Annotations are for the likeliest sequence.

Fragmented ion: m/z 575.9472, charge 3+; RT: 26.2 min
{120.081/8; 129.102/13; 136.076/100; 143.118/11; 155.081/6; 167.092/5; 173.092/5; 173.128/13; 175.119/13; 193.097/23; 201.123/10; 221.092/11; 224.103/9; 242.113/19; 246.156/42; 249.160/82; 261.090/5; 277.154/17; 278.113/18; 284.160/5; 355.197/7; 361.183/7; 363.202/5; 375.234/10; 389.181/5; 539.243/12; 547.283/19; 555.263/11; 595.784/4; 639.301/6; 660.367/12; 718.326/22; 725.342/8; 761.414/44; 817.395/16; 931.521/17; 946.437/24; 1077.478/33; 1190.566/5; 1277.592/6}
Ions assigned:
mz,ion
175.12,y1
246.16,y2
361.18,y3
555.26,y4
718.33,y5
817.40,y6
946.44,y7
1077.48,y8
539.24,y8^2
1190.57,y9
595.78,y9^2
1277.59,y10
639.30,y10^2
725.34,y12^2
277.15,b2
249.16,a2
155.08,int. AT-18
173.09,int. AT
173.13,int. SI-28
201.12,int. SI
261.09,int. ME
136.08,imm(Y)
Candidate sequences: {"YIATSIMEVYH(cam)DAR": 0.90}
Formula: C76H116N20O24S; Calculated monoisotopic mass: 1724.8192 Da; Backbone bonds with an ion: 11 of 13; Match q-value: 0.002; Protein: Pyrophosphate--fructose 6-phosphate 1-phosphotransferase (pfp, A3DCA6); Location: 163-176; Protein's organism: Acetivibrio thermocellus; Order taken from the database: Y1-I2, A3-T4

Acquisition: Sample conditions: organism: SEM1b microbial consortium (Ruminiclostridium thermocellum, Coprothermobacter proteolyticus, Methanothermobacter thermautotrophicus and others); material: cells from culture; medium: spruce cellulose medium; time: 13 h. Digestion of the proteins employed trypsin. MS instrument: Q Exactive | fragmentation: HCD.